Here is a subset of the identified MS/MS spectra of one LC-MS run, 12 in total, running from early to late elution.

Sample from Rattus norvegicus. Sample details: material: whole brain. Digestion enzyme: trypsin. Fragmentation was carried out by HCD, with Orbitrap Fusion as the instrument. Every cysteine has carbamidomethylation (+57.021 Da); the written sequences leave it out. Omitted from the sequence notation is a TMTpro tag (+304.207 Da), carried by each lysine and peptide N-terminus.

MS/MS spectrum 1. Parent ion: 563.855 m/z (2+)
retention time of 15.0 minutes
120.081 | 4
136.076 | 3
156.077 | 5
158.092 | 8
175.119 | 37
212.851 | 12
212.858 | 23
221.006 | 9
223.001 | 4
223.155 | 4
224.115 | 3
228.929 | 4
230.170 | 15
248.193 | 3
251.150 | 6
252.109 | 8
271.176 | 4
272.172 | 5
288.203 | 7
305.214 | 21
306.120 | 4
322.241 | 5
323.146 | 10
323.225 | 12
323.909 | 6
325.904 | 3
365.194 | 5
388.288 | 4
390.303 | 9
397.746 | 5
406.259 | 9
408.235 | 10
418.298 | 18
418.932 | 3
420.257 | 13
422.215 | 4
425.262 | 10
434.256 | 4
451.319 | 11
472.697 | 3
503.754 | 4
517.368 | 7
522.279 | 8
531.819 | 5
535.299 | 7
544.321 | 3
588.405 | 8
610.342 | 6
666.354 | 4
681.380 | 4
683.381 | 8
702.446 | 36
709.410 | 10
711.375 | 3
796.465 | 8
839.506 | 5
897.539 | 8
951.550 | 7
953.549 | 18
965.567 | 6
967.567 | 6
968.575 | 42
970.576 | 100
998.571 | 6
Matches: {"IVANHIR": "99%"}
Protein match: Dynamin-3 (Dnm3, Q08877)
Fragment matches: y1-NH3 = 158.092 | y1 = 175.119 | y2-NH3 = 271.176 | y2 = 288.203 | tag ion = 305.214 | int. ANH = 323.146 | int. NHI = 365.194 | a1 = 390.303 | y3-NH3 = 408.235 | b1 = 418.298 | b5++ = 420.257 | int. VANH = 422.215 | y3 = 425.262 | b2 = 517.368 | y4-NH3 = 522.279 | b3 = 588.405 | y5 = 610.342 | b4 = 702.446 | y6 = 709.410 | b5 = 839.506

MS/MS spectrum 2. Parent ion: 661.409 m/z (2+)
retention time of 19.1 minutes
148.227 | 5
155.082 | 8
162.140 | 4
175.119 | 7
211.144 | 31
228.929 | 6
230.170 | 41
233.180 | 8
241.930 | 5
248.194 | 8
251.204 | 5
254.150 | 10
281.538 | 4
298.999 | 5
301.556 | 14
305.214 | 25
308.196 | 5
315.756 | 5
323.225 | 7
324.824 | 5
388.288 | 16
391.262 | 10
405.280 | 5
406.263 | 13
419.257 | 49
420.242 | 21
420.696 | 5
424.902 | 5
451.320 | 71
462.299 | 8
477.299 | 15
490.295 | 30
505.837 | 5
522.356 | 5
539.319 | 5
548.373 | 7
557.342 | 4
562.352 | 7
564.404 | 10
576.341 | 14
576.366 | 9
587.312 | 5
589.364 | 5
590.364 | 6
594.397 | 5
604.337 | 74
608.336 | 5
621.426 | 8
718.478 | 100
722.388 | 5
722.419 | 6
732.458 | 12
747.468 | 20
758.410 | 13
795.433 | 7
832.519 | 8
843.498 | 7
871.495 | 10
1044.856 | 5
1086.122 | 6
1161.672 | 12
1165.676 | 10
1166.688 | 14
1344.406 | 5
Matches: {"NANPGIK": "98%"}
Protein match: Amyloid beta precursor protein binding family B member 1 (Apbb1, P46933)
Fragment matches: int. PG = 155.082 | tag ion = 305.214 | a1 = 391.262 | b1 = 419.257 | y1 = 451.320 | a2 = 462.299 | b2 = 490.295 | y2 = 564.404 | a3 = 576.341 | b3-NH3 = 587.312 | b3 = 604.337 | y3 = 621.426 | y4 = 718.478 | b5 = 758.410 | y5 = 832.519 | a6 = 843.498 | b6 = 871.495

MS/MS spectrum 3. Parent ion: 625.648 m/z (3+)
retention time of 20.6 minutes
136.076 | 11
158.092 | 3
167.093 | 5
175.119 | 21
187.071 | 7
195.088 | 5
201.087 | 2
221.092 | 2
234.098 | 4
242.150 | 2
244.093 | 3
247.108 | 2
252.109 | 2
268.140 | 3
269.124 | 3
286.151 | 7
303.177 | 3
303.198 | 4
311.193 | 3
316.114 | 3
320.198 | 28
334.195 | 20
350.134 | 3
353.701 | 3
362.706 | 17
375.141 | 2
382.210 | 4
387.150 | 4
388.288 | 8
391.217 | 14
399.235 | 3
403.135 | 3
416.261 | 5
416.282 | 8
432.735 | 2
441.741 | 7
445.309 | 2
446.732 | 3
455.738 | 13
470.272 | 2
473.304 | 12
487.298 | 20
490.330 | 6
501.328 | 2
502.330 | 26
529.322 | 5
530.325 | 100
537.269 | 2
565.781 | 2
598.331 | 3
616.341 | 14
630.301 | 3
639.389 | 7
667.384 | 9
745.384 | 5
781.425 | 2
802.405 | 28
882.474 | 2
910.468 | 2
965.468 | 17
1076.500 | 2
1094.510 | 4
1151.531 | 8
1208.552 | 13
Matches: {"APGHGASVDDSPFGTR": "90%"}
Protein match: PPFIA binding protein 1 (Ppfibp1, A0A8I6ATF2)
Fragment matches: y1-NH3 = 158.092 | int. GH-CO = 167.093 | y1 = 175.119 | int. GH = 195.088 | int. GHG = 252.109 | b4++ = 334.195 | b5-H2O++ = 353.701 | b5++ = 362.706 | b7-H2O++ = 432.735 | b7++ = 441.741 | a2 = 445.309 | b2 = 473.304 | a3 = 502.330 | b3 = 530.325 | a4 = 639.389 | b4 = 667.384 | b7 = 882.474 | y11 = 1151.531 | y12 = 1208.552

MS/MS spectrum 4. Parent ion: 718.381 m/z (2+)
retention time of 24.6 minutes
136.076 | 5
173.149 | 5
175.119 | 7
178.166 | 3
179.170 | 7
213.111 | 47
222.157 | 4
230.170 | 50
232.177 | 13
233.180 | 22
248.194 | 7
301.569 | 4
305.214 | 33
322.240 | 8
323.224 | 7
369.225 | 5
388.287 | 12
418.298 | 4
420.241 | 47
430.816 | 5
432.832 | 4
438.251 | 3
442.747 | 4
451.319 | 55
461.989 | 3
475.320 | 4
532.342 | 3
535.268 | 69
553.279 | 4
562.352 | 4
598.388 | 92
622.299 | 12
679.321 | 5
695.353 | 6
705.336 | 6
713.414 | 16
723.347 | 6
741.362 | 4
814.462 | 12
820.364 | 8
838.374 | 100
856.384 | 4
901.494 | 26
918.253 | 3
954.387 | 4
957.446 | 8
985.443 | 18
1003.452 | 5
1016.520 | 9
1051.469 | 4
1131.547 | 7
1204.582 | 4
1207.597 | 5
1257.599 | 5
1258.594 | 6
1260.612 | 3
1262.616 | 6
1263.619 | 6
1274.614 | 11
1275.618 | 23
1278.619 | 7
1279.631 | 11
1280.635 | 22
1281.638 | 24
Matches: {"DDSTDFK": "99%"}
Protein match: Protein phosphatase 1 regulatory subunit 12A (Ppp1r12a, Q10728)
Fragment matches: tag ion = 305.214 | b1 = 420.241 | y1 = 451.319 | b2 = 535.268 | y2 = 598.388 | b3 = 622.299 | a4 = 695.353 | b4-H2O = 705.336 | y3 = 713.414 | b4 = 723.347 | y4 = 814.462 | b5-H2O = 820.364 | b5 = 838.374 | y5 = 901.494 | a6 = 957.446 | b6 = 985.443 | y6 = 1016.520

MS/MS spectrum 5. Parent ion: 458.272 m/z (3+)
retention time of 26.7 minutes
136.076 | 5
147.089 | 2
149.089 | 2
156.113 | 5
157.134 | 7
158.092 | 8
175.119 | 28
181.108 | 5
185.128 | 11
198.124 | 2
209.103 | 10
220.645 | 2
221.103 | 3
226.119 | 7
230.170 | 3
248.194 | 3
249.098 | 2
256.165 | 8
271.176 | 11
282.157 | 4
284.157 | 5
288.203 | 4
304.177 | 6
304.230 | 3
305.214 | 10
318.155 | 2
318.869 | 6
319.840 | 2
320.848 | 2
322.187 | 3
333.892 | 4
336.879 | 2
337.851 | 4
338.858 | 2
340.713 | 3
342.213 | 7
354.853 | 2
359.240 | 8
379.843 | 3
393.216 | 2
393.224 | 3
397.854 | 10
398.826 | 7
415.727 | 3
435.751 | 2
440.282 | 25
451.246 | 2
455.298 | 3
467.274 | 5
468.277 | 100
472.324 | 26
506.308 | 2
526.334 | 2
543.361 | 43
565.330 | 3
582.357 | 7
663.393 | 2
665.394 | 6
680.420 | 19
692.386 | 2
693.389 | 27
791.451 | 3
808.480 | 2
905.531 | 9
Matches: {"YPQHALALR": "99%"}
Fragment matches: imm Y = 136.076 | int. AL-CO = 157.134 | y1-NH3 = 158.092 | y1 = 175.119 | int. HA-CO = 181.108 | int. AL = 185.128 | int. PQ-CO = 198.124 | int. HA = 209.103 | int. PQ = 226.119 | int. ALA = 256.165 | y2-NH3 = 271.176 | y2 = 288.203 | tag ion = 305.214 | int. HAL = 322.187 | y6++ = 340.713 | y3-NH3 = 342.213 | y3 = 359.240 | int. HALA = 393.224 | b4++ = 415.727 | a1 = 440.282 | b5++ = 451.246 | y4-NH3 = 455.298 | b1 = 468.277 | y4 = 472.324 | y5-NH3 = 526.334 | y5 = 543.361 | b2 = 565.330 | y6-NH3 = 663.393 | a3 = 665.394 | y6 = 680.420 | b3 = 693.389 | y7-NH3 = 791.451 | y7 = 808.480 | y8 = 905.531

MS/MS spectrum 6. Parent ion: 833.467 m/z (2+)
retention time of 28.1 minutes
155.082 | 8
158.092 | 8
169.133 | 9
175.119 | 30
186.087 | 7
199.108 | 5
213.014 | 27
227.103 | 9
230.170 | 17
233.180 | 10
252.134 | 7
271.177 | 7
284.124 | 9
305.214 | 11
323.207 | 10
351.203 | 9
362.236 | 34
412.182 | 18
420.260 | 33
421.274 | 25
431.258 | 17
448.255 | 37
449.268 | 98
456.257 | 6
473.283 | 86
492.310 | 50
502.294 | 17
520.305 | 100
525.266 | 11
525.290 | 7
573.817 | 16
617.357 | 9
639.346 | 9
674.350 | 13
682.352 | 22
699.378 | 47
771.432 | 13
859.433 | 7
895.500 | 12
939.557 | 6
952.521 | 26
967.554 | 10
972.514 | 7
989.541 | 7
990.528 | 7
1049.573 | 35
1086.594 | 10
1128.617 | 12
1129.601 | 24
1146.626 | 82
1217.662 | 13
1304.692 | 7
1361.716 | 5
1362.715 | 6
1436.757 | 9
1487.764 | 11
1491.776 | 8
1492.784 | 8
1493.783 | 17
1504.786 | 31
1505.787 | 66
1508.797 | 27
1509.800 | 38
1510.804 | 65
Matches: {"GSAPPGPVPEGQIR": "99%"}
Protein match: Glutathione S-transferase omega-1 (Gsto1, Q9Z339)
Fragment matches: int. PG = 155.082 | y1-NH3 = 158.092 | y1 = 175.119 | int. GQ = 186.087 | int. PE-CO = 199.108 | int. PE = 227.103 | int. PPG = 252.134 | y2-NH3 = 271.177 | int. PEG = 284.124 | tag ion = 305.214 | int. PGPV = 351.203 | b1 = 362.236 | int. PEGQ = 412.182 | a2 = 421.274 | b2-H2O = 431.258 | y8++ = 448.255 | b2 = 449.268 | y4-NH3 = 456.257 | y4 = 473.283 | a3 = 492.310 | b3-H2O = 502.294 | b3 = 520.305 | int. PEGQI = 525.266 | y10++ = 525.290 | y11++ = 573.817 | b4 = 617.357 | y6-NH3 = 682.352 | y6 = 699.378 | b6 = 771.432 | y8 = 895.500 | a8 = 939.557 | y9 = 952.521 | b8 = 967.554 | y10 = 1049.573 | y11-H2O = 1128.617 | y11-NH3 = 1129.601 | y11 = 1146.626 | y12 = 1217.662 | y13 = 1304.692

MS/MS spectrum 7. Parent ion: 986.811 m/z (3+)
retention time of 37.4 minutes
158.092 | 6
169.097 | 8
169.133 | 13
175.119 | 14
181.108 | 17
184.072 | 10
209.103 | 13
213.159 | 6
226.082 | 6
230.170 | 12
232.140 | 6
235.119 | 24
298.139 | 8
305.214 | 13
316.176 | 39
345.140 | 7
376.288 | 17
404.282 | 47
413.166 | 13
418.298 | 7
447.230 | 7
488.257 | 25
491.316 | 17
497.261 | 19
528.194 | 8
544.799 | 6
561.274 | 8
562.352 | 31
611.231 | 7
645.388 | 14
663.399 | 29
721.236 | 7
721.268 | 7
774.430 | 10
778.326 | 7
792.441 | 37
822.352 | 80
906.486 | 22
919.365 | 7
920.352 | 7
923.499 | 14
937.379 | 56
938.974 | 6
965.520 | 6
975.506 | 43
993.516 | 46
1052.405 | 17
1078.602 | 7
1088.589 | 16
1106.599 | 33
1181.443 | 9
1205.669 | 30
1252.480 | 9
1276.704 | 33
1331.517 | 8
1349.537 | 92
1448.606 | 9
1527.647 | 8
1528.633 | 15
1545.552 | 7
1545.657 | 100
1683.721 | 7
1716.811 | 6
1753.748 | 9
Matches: {"VSATENSLVAHPVPAEDDTCNSQGR": "99%"}
Protein match: LIM domain and actin-binding protein 1 (Lima1, F1LR10)
Fragment matches: y1-NH3 = 158.092 | int. PA = 169.097 | y1 = 175.119 | int. AH-CO = 181.108 | int. AH = 209.103 | int. LV = 213.159 | y2 = 232.140 | int. HP = 235.119 | int. PAE = 298.139 | tag ion = 305.214 | int. TEN = 345.140 | a1 = 376.288 | b1 = 404.282 | int. PAED = 413.166 | y4 = 447.230 | b2 = 491.316 | int. PAEDD = 528.194 | y5 = 561.274 | b3 = 562.352 | b4-H2O = 645.388 | b4 = 663.399 | b5-H2O = 774.430 | b5 = 792.441 | y7 = 822.352 | b6 = 906.486 | y8-H2O = 919.365 | y8-NH3 = 920.352 | y8 = 937.379 | a7 = 965.520 | b7-H2O = 975.506 | b7 = 993.516 | y9 = 1052.405 | a8 = 1078.602 | b8-H2O = 1088.589 | b8 = 1106.599 | y10 = 1181.443 | b9 = 1205.669 | y11 = 1252.480 | b10 = 1276.704 | y12-H2O = 1331.517 | y12 = 1349.537 | y13 = 1448.606 | y14-H2O = 1527.647 | y14-NH3 = 1528.633 | y14 = 1545.657 | y16 = 1753.748

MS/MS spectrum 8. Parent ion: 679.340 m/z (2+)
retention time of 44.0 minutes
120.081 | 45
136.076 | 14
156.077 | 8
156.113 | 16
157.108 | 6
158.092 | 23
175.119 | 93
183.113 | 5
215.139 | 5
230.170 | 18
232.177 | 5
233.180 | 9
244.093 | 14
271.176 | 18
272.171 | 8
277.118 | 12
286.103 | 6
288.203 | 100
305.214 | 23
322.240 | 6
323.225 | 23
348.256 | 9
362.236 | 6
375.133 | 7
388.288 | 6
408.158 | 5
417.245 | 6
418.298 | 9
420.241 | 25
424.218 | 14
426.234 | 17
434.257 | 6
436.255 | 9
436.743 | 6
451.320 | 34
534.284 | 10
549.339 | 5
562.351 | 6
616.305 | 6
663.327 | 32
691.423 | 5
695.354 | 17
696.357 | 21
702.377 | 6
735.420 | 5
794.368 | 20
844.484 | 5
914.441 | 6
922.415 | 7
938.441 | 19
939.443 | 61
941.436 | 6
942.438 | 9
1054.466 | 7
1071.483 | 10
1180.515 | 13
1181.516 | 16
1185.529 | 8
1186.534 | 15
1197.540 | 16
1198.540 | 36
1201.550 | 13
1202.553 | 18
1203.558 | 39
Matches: {"DNEMFEIR": "99%"}
Protein match: Neuralized-like protein 4 (Neurl4, D4A198)
Fragment matches: imm F = 120.081 | y1-H2O = 157.108 | y1-NH3 = 158.092 | y1 = 175.119 | y2-NH3 = 271.176 | y2 = 288.203 | tag ion = 305.214 | int. NEM = 375.133 | int. EMF = 408.158 | y3 = 417.245 | b1 = 420.241 | b2 = 534.284 | b3 = 663.327 | y5 = 695.354 | b4 = 794.368 | y7 = 938.441 | b5 = 941.436

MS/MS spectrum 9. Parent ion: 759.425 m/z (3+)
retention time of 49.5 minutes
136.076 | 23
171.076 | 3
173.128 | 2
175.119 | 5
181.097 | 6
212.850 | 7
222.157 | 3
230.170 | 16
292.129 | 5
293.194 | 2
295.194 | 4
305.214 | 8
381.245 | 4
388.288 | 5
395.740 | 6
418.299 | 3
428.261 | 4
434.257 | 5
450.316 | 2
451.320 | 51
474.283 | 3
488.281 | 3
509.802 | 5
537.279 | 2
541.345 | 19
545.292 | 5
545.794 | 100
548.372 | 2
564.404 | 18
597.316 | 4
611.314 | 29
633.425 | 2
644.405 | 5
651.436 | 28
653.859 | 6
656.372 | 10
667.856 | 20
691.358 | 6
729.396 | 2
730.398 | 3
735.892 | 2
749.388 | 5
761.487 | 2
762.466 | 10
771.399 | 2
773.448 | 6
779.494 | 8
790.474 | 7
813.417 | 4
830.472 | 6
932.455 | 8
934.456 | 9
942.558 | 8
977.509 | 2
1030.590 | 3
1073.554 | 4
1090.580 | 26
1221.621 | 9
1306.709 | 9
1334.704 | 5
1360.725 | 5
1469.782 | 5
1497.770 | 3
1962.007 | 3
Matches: {"RTVEGQDMLYQSLK": "99%"}
Protein match: AP-1 complex subunit beta-1 (Ap1b1, P52303)
Fragment matches: imm Y = 136.076 | int. YQ = 292.129 | tag ion = 305.214 | y4-H2O++ = 381.245 | b4++ = 395.740 | y1 = 451.320 | b6++ = 488.281 | b7-NH3++ = 537.279 | b7++ = 545.794 | y2 = 564.404 | b8++ = 611.314 | y3-H2O = 633.425 | b3-NH3 = 644.405 | y3 = 651.436 | b9++ = 667.856 | b10++ = 749.388 | y4-H2O = 761.487 | y4-NH3 = 762.466 | b4-NH3 = 773.448 | y4 = 779.494 | b4 = 790.474 | b11++ = 813.417 | b5-NH3 = 830.472 | y5 = 942.558 | b7-NH3 = 1073.554 | b7 = 1090.580 | b8 = 1221.621 | a9 = 1306.709 | b9 = 1334.704 | a10 = 1469.782 | b10 = 1497.770

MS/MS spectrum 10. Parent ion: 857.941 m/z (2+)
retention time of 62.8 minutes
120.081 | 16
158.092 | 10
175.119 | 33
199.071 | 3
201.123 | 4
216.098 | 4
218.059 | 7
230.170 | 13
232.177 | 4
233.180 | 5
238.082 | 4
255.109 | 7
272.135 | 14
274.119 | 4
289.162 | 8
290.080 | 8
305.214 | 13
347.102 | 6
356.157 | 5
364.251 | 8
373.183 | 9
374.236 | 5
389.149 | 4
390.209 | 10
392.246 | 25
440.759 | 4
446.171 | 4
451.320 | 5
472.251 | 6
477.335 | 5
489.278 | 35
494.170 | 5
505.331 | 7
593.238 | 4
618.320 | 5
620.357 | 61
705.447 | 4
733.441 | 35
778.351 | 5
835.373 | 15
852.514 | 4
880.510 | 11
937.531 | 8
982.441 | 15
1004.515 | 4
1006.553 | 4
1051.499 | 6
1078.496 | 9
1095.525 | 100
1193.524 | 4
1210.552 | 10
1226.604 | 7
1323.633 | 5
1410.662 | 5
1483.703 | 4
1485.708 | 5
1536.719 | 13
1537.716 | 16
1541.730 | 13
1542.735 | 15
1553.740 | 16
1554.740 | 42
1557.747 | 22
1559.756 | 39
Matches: {"SLDLFGCEVTNR": "99%"}
Protein match: Acidic leucine-rich nuclear phosphoprotein 32 family member B (Anp32b, Q9EST6)
Fragment matches: imm F = 120.081 | y1-NH3 = 158.092 | y1 = 175.119 | int. VT = 201.123 | int. TN = 216.098 | int. GC = 218.059 | y2-NH3 = 272.135 | y2 = 289.162 | int. CE = 290.080 | tag ion = 305.214 | int. GCE = 347.102 | a1 = 364.251 | y3-NH3 = 373.183 | int. CEV = 389.149 | y3 = 390.209 | b1 = 392.246 | int. GCEV = 446.171 | y4-NH3 = 472.251 | a2 = 477.335 | y4 = 489.278 | int. FGCE = 494.170 | b2 = 505.331 | y5 = 618.320 | b3 = 620.357 | a4 = 705.447 | b4 = 733.441 | y6 = 778.351 | y7 = 835.373 | a5 = 852.514 | b5 = 880.510 | b6 = 937.531 | y8 = 982.441 | y9-NH3 = 1078.496 | y9 = 1095.525 | y10-NH3 = 1193.524 | y10 = 1210.552 | b8 = 1226.604 | y11 = 1323.633

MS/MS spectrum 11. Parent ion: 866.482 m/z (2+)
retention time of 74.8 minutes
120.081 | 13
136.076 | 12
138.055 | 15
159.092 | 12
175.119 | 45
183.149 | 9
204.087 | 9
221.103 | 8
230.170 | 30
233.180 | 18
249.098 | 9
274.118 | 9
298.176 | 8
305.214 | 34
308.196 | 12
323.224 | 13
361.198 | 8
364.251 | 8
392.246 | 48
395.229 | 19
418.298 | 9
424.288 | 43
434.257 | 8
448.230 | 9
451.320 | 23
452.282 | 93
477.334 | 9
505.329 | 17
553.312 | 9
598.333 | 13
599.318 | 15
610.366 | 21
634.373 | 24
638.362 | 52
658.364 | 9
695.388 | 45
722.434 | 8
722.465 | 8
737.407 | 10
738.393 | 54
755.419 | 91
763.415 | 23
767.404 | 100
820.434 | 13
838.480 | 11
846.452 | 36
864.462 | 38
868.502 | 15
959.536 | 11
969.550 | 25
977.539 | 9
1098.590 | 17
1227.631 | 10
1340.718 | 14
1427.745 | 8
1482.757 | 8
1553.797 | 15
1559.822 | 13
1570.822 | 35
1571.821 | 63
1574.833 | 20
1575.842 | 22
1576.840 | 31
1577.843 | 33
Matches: {"SLEETIPPLSWR": "99%"}
Protein match: Protocadherin Fat 2 (Fat2, O88277)
Fragment matches: imm W = 159.092 | y1 = 175.119 | int. PLS = 298.176 | tag ion = 305.214 | int. IPP = 308.196 | y2 = 361.198 | a1 = 364.251 | b1 = 392.246 | int. PPLS = 395.229 | y3 = 448.230 | a2 = 477.334 | b2 = 505.329 | b3 = 634.373 | y5 = 658.364 | y6-H2O = 737.407 | y6-NH3 = 738.393 | y6 = 755.419 | b4 = 763.415 | b5-H2O = 846.452 | b5 = 864.462 | y7 = 868.502 | b6-H2O = 959.536 | y8 = 969.550 | b6 = 977.539 | y9 = 1098.590 | y10 = 1227.631 | y11 = 1340.718

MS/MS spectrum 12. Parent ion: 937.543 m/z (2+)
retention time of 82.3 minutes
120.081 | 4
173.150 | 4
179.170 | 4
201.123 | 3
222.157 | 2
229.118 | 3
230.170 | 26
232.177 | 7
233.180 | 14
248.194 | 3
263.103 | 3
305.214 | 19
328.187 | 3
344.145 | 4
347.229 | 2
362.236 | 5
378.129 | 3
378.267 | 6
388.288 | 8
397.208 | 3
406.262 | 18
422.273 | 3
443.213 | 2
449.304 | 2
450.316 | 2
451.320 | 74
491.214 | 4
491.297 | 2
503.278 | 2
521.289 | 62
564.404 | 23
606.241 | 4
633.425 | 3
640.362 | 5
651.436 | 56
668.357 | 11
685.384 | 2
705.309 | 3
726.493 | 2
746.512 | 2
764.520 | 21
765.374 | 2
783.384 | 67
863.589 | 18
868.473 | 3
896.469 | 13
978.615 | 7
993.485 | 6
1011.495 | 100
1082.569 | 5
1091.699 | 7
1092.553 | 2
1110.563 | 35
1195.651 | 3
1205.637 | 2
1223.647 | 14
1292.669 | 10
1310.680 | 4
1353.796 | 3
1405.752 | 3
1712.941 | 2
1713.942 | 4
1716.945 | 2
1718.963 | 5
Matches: {"TDFDLDVISLK": "99%"}
Fragment matches: imm F = 120.081 | int. IS = 201.123 | int. DL = 229.118 | int. DF = 263.103 | tag ion = 305.214 | int. LDV = 328.187 | int. DLD = 344.145 | int. DFD = 378.129 | a1 = 378.267 | b1 = 406.262 | int. DLDV = 443.213 | y1 = 451.320 | int. DFDL = 491.214 | b2-H2O = 503.278 | b2 = 521.289 | y2 = 564.404 | y3-H2O = 633.425 | a3 = 640.362 | y3 = 651.436 | b3 = 668.357 | y4-H2O = 746.512 | y4 = 764.520 | b4-H2O = 765.374 | b4 = 783.384 | y5 = 863.589 | a5 = 868.473 | b5 = 896.469 | y6 = 978.615 | b6-H2O = 993.485 | b6 = 1011.495 | a7 = 1082.569 | y7 = 1091.699 | b7-H2O = 1092.553 | b7 = 1110.563 | a8 = 1195.651 | b8-H2O = 1205.637 | b8 = 1223.647 | b9-H2O = 1292.669 | b9 = 1310.680 | y9 = 1353.796 | b10-H2O = 1405.752